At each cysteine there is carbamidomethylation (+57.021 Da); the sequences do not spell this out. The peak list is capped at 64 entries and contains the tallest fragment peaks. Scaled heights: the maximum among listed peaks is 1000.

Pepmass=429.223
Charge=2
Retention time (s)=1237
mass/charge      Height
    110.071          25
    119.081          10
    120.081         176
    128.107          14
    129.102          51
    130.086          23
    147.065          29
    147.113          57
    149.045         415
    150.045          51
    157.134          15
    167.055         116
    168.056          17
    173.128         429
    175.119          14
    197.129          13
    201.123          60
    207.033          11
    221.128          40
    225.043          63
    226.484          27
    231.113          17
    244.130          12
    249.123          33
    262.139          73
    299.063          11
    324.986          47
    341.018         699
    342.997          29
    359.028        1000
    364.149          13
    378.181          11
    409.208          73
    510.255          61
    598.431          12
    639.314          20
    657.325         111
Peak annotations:
120.081  F immonium
129.102  y1-H2O
130.086  y1-NH3
147.113  y1
173.128  a2
201.123  b2
244.130  y2-H2O
262.139  y2
364.149  int TFD
409.208  y3
510.255  y4
639.314  y5-H2O
657.325  y5
Best match: SLFTFDK (prob. 99%)
Cleavages seen: 5 of 6
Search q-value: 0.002
Species: Saccharomyces cerevisiae
Neutral mass: 856.431 Da
Residues whose order the peaks leave open: S1-L2

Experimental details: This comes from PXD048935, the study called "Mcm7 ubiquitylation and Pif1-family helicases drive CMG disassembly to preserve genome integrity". Species: Saccharomyces cerevisiae. Sample conditions: strain: W303 background; material: cell extract immunoprecipitate; time: mid S-phase; extract: IgG immunoprecipitation, gel lane cut into 40 slices. Digest: trypsin. MS/MS acquired on Orbitrap Exploris 480.